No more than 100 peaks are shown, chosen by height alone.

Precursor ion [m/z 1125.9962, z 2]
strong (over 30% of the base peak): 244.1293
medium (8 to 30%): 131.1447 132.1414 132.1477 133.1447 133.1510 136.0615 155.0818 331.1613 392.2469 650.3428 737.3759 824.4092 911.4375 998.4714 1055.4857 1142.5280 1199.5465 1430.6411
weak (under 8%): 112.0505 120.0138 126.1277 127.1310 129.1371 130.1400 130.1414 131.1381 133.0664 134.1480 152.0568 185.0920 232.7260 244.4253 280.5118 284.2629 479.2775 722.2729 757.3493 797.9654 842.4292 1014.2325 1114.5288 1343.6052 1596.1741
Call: [+304.2071]-SSGNSSSSGSGSGSTSAGSSSPGA (high, 99%)
Modified residues: a TMTpro tag on the N-terminus | Molecular formula: C78[13C]7H140N26[15N]2O43 | Bond coverage: 14 of 23 | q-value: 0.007 | Taxon: Homo sapiens | Stretches of unproven order: G3-N4, S12-G13, T15-S20, P22-A24
Fragment ions:
| m/z | ion |
|---|---|
| 126.1277 | reporter ion |
| 127.1310 | reporter ion |
| 129.1371 | reporter ion |
| 130.1400 | reporter ion |
| 130.1414 | reporter ion |
| 131.1381 | reporter ion |
| 131.1447 | reporter ion |
| 132.1414 | reporter ion |
| 132.1477 | reporter ion |
| 133.1447 | reporter ion |
| 133.1510 | reporter ion |
| 134.1480 | reporter ion |
| 155.0818 | int. PG |
| 185.0920 | int. SP |
| 244.1293 | y3 |
| 331.1613 | y4 |
| 392.2469 | b1 |
| 479.2775 | b2 |
| 650.3428 | b4 |
| 737.3759 | b5 |
| 824.4092 | b6 |
| 911.4375 | b7 |
| 998.4714 | b8 |
| 1055.4857 | b9 |
| 1114.5288 | a10 |
| 1142.5280 | b10 |
| 1199.5465 | b11 |
| 1343.6052 | b13 |
| 1430.6411 | b14 |

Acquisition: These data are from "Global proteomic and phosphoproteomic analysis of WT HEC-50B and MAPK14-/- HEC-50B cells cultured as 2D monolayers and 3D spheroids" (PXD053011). Species sampled: Homo sapiens. The sample: strain: HEC-50B; material: cells; time: 12 days culture; extract: phosphopeptides (Fe-NTA enrichment); mixed conditions: wild type and MAPK14 knockout, 2D monolayer and 3D spheroid; fraction: 1. Peptides were generated by digestion with trypsin. Fragmentation was carried out by HCD, with Orbitrap Exploris 480 as the instrument.